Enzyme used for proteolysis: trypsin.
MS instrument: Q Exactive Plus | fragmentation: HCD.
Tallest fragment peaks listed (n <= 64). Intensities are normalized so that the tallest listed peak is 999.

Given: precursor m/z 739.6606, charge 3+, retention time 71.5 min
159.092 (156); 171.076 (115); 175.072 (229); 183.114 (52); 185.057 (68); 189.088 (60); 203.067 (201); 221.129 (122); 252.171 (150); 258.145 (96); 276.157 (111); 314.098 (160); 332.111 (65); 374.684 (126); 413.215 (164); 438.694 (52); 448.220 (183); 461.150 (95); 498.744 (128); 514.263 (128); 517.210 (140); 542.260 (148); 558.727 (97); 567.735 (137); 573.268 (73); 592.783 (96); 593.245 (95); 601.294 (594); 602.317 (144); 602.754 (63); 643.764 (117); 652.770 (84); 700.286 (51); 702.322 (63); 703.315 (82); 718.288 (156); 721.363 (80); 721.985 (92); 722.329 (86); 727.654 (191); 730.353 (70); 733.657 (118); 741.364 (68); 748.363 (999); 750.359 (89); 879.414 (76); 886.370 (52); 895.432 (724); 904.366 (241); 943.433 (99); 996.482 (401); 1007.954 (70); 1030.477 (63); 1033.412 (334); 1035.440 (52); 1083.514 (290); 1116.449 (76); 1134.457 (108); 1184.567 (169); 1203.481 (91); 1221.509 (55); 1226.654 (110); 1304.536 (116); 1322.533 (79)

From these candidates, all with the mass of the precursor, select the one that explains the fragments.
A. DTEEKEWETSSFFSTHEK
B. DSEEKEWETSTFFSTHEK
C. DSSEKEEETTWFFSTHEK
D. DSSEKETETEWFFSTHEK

Answer: B
Looking at matched b and y ions, we get 9 for A, 26 for B, 11 for C and 11 for D.

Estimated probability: 99%
What each peak is:
- y2, 276.157
- y3, 413.215
- y4, 514.263
- y5, 601.294
- y6, 748.363
- y6++, 374.684
- y7, 895.432
- y7++, 448.220
- y8, 996.482
- y8++, 498.744
- y9, 1083.514
- y9++, 542.260
- y10, 1184.567
- y10++, 592.783
- y15++, 943.433
- y16++, 1007.954
- b2, 203.067
- b3, 332.111
- b4, 461.150
- b6, 718.288
- b7, 904.366
- b8, 1033.412
- b8++, 517.210
- b9, 1134.457
- b9++, 567.735
- b11, 1322.533
- y2-H2O, 258.145
- y6-H2O, 730.353
- b2-H2O, 185.057
- b3-H2O, 314.098
- b6-H2O, 700.286
- b9-H2O, 1116.449
- b9-H2O++, 558.727
- b10-H2O, 1203.481
- b11-H2O, 1304.536
- b11-H2O++, 652.770
- a2, 175.072
- precursor-H2O+++, 733.657
- internal TS-H2O, 171.076
- internal TS, 189.088
- internal EKEW, 573.268
- imm(W), 159.092